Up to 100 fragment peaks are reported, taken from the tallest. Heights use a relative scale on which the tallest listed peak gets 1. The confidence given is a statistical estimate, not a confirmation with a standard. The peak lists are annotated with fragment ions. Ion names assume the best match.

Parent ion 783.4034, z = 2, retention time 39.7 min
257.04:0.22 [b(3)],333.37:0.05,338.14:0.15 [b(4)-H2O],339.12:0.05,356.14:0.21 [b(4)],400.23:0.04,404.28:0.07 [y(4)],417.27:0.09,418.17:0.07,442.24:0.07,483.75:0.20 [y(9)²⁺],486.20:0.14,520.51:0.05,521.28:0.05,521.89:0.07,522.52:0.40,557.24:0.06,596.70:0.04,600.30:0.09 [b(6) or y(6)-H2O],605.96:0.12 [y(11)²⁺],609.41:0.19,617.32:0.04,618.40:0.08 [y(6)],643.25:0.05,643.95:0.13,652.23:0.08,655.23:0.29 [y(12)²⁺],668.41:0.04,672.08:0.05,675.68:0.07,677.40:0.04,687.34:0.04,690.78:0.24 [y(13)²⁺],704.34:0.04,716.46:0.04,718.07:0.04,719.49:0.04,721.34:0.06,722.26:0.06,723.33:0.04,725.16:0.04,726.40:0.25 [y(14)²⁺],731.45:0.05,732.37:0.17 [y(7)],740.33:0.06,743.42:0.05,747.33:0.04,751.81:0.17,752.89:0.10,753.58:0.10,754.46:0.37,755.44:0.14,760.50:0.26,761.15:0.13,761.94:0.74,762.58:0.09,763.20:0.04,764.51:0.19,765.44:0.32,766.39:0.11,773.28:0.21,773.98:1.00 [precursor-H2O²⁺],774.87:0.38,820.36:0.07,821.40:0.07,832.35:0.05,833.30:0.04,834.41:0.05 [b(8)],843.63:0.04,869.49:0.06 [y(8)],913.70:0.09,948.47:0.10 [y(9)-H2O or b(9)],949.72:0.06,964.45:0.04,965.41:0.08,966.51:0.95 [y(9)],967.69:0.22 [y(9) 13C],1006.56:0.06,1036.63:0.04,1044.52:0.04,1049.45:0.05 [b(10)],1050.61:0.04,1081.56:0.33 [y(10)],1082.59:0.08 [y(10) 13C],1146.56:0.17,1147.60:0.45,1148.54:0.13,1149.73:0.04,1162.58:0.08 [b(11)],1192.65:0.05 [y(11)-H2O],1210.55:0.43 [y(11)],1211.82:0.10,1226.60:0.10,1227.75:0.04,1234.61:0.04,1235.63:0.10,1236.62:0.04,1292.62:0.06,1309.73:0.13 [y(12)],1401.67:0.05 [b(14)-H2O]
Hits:
1. (carb)-AAAVEDPHNTIASVK (confidence 0.80)
Precursor neutral mass: 1564.792 Da

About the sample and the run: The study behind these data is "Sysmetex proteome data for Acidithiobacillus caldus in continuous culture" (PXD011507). The sample analysed here came from Acidithiobacillus caldus. Experimental condition: strain: DSM 8584; genome: GCF_000175575.2; setting: axenic continuous culture, 38 °C; medium: Mackintosh basal salt medium with 5 mM potassium tetrathionate, pH 2.0. Proteins were proteolysed with trypsin. Setup: LTQ Orbitrap Elite, CID. Expect fragment mass errors of up to 0.5 m/z.